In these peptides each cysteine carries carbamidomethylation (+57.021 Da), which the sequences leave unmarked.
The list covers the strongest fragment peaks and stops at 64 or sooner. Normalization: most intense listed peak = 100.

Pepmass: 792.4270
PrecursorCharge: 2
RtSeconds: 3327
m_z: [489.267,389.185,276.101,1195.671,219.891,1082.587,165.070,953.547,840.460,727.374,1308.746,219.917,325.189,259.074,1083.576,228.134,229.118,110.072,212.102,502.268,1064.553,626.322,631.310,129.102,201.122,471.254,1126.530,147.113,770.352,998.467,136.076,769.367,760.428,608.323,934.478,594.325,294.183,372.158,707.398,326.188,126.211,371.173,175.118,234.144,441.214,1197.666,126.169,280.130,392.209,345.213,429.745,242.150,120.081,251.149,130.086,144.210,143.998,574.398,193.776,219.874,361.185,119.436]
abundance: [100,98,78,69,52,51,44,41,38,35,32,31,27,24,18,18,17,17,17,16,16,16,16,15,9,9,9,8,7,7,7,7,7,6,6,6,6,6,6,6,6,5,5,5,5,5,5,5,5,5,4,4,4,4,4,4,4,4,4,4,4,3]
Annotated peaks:
147.113	y1
234.144	y2
392.209	y4
489.267	y5
626.322	y6
727.374	y7
840.460	y8
953.547	y9
1082.587	y10
1195.671	y11
1308.746	y12
276.101	b2
389.185	b3
502.268	b4
631.310	b5
129.102	y1-H2O
130.086	y1-NH3
471.254	y5-H2O
608.323	y6-H2O
212.102	b2-CH4SO
259.074	b2-NH3
325.189	b3-CH4SO
371.173	b3-H2O
372.158	b3-NH3
361.185	a3
760.428	p-CH4SO(2+)
242.150	internal QL
110.072	imm. H
Hits:
- M(ox)QLLEIITHPGTSK - 0.99
Calculated mass: 1582.8389 Da
Mass error: +0.4 ppm
Source protein: Trifunctional enzyme subunit alpha, mitochondrial (Mtpalpha, Q9V397)
Location: 518-531
Organism: Drosophila melanogaster
Order not shown by the fragments: M1-Q2, G11-T12

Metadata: The material is from Drosophila melanogaster. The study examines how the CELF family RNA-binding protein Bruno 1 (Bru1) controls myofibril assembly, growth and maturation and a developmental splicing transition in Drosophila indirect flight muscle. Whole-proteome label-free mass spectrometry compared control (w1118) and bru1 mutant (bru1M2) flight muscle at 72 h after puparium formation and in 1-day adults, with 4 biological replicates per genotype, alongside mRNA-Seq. Experimental condition: material: flight muscle. Proteins were subjected to digestion with trypsin. Spectra were recorded on Q Exactive HF using HCD fragmentation.